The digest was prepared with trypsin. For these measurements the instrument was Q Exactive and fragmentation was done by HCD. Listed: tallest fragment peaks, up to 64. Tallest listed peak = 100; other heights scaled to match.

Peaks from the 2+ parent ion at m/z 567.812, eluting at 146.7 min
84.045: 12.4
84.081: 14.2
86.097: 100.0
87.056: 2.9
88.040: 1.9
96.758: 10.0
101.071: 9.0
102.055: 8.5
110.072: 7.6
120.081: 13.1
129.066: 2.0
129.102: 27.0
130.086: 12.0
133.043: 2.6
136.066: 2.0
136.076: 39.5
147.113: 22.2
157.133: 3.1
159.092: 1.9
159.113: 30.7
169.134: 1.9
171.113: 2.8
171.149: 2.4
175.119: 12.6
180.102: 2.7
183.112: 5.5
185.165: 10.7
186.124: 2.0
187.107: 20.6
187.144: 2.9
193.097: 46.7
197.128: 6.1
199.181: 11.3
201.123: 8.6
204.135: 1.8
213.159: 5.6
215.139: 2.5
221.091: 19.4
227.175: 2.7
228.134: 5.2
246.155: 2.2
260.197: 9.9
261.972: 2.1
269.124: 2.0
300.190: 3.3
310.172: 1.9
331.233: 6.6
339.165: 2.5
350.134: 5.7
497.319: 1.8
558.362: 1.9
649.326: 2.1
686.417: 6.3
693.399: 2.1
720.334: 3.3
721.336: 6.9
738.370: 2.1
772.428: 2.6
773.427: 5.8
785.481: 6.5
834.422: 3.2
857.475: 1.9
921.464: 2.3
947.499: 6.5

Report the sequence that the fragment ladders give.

Taking the precursor at m/z 567.812 with its charge of 2+, we get a neutral mass of 1133.609 Da.

y ions in order from the C-terminus, measured from water plus a proton (19.018):
y1 147.113: +128.095 = K
y2 260.197: +113.084 = L/I
y3 331.233: +71.036 = A
y5 558.362: +227.129 = a gap, perhaps A + R, or L/I + N, or Q + V
y6 686.417: +128.055 = Q
y7 785.481: +99.064 = V
Gap between the last y ion and the whole peptide (MH+): 349.14 = a gap, perhaps W + Y

b ladder (N-terminus first), start = proton (1.007):
b2 221.091: +220.084 = a gap, perhaps G + Y
b3 350.134: +129.043 = E

Together the steps give <gap 220.084>EVQ<gap 227.129>ALK, with each open stretch written as its mass. L = Leu or Ile.

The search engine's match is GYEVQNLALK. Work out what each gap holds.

Gap 220.084 -> GY (220.085)
Gap 227.129 -> NL (227.127)
The peptide's calculated mass is 1133.608 Da.

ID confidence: 99%
Fragment annotation: 84.045 = imm E-H2O, 84.081 = imm K-NH3, 86.097 = imm L/I, 87.056 = imm N, 101.071 = imm Q, 102.055 = imm E, 129.102 = y1-H2O, 130.086 = y1-NH3, 136.076 = imm Y, 147.113 = y1, 193.097 = a2, 221.091 = b2, 228.134 = int(VQ), 260.197 = y2, 331.233 = y3, 350.134 = b3, 558.362 = y5, 686.417 = y6, 785.481 = y7